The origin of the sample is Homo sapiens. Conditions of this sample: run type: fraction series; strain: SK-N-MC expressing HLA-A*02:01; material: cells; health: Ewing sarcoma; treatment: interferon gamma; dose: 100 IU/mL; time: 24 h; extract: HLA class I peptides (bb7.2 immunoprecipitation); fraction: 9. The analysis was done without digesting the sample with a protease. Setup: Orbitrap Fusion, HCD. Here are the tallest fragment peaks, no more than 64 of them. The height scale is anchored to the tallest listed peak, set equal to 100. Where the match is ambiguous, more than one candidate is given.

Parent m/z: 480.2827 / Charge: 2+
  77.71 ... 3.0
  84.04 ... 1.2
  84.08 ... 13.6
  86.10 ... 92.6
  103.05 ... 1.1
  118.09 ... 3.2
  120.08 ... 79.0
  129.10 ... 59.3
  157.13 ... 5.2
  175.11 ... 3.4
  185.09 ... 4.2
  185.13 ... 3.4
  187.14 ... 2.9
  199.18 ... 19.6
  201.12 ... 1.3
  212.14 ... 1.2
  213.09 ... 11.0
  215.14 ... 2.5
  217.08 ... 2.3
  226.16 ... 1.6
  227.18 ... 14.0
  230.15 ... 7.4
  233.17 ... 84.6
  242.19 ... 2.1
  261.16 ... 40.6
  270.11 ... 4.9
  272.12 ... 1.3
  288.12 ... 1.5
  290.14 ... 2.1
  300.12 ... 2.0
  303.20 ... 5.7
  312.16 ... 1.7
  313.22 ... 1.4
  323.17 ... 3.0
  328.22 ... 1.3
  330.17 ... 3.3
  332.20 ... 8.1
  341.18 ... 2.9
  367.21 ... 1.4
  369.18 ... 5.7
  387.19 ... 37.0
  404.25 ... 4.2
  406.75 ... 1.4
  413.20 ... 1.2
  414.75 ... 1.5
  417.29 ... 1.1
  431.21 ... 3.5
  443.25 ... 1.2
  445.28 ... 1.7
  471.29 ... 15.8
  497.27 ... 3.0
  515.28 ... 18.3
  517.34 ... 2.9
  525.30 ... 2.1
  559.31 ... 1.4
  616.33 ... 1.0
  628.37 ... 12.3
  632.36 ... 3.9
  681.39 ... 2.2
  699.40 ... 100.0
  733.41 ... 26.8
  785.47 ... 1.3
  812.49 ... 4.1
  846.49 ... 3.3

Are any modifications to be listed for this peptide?
No, none.

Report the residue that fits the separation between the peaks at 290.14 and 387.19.
The step is 97.05; proline (P) has residue mass 97.05 and matches it.

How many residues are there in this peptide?
9 amino acid residues.

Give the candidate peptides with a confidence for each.
FIAIKPDGV, high, 99%

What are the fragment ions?
84.08 [K-NH3 immonium] | 86.10 [L/I immonium] | 118.09 [y1] | 120.08 [F immonium] | 157.13 [int. IA-CO] | 175.11 [y2] | 185.09 [int. PD-CO] | 185.13 [int. IA] | 213.09 [int. PD] | 226.16 [int. KP] | 233.17 [a2] | 242.19 [int. IK] | 261.16 [b2] | 270.11 [int. PDG] | 272.12 [y3-H2O] | 290.14 [y3] | 313.22 [int. AIK] | 332.20 [b3] | 341.18 [int. KPD] | 369.18 [y4-H2O] | 387.19 [y4] | 406.75 [y8^2] | 417.29 [a4] | 445.28 [b4] | 497.27 [y5-H2O] | 515.28 [y5] | 628.37 [y6] | 681.39 [y7-H2O] | 699.40 [y7] | 812.49 [y8]
Another precursor seems to contribute: ILTDITKGV, 2+, precursor 480.29. Ions: 227.18 [b2] | 303.20 [y3] | 328.22 [b3] | 404.25 [y4] | 443.25 [b4] | 517.34 [y5] | 632.36 [y6] | 733.41 [y7] | 785.47 [b7] | 846.49 [y8]